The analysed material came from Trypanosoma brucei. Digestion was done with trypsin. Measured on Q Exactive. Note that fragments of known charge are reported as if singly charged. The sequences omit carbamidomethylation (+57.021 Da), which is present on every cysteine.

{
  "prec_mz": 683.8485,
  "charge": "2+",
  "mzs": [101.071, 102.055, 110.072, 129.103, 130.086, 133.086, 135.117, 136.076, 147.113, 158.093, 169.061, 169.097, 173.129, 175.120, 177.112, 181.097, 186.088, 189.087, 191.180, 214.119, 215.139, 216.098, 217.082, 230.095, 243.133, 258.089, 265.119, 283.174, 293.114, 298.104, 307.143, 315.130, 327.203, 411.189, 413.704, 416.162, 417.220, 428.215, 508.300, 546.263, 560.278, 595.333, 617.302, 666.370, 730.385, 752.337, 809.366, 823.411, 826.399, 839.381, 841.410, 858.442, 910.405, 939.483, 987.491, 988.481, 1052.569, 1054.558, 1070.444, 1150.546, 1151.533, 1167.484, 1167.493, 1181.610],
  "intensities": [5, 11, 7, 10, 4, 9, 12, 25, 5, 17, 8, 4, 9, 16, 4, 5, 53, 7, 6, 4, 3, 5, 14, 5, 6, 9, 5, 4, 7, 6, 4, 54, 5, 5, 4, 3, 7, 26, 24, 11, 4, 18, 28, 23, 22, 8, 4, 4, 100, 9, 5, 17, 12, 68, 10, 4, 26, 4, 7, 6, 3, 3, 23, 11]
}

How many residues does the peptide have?
The peptide has 12 residues.

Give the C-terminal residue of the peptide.
R = arginine.

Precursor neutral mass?
Computed: 1365.682 Da. Method: (m/z − 1.00728) × 2.

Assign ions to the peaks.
{"175.120": "y1 +R", "508.300": "y4 +PHV", "595.333": "y5 +S", "666.370": "y6 +A", "826.399": "y7 +C", "413.704": "y7++", "939.483": "y8 +I", "1052.569": "y9 +L", "1181.610": "y10 +E", "186.088": "b2 +NA", "315.130": "b3 +E", "428.215": "b4 +L", "169.061": "b2-NH3", "298.104": "b3-NH3", "411.189": "b4-NH3", "158.093": "a2", "215.139": "int(EL-CO)", "243.133": "int(EL)", "416.162": "int(CASP)", "102.055": "imm(E)", "110.072": "imm(H)"}

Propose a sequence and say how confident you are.
NAELICASPHVR (99%)

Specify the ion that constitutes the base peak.
The ion y7 gives the peak at m/z 826.399; it corresponds to the last 7 residues (CASPHVR), charge 1+.

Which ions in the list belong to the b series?
b2, b3 and b4.